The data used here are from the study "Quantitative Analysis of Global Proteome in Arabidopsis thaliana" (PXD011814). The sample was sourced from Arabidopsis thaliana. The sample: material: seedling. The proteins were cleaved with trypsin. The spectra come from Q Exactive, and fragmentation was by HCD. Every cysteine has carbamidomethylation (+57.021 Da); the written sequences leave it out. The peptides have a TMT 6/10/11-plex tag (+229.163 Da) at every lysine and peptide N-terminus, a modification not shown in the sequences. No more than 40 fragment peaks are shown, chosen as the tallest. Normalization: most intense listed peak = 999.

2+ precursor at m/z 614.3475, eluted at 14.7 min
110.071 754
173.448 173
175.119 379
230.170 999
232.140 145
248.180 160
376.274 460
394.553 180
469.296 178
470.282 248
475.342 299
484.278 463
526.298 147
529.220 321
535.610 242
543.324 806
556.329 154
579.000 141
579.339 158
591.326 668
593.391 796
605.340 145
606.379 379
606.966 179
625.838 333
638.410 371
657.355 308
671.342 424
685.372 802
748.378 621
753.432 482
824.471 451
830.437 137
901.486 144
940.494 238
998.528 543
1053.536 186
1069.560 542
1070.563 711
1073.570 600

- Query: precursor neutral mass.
  Using (m/z − 1.00728) × 2, the mass is 1226.680 Da.

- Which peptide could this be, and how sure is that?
  PAASEPGTIR
Assignment confidence: 0.99

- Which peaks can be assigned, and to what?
  y1 (175.119), whole tag (230.170), b3 (469.296), y5-NH3 (526.298), y5 (543.324), b4 (556.329), precursor-H2O²⁺ (605.340), b5 (685.372), y8 (830.437), b8 (940.494)

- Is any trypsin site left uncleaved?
  There are none.

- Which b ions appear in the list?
  b3, b4, b5 and b8.

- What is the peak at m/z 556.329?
  For m/z 556.329, the assignment is b4: the first 4 residues (PAAS), charge 1+.

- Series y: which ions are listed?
  y1, y5 and y8.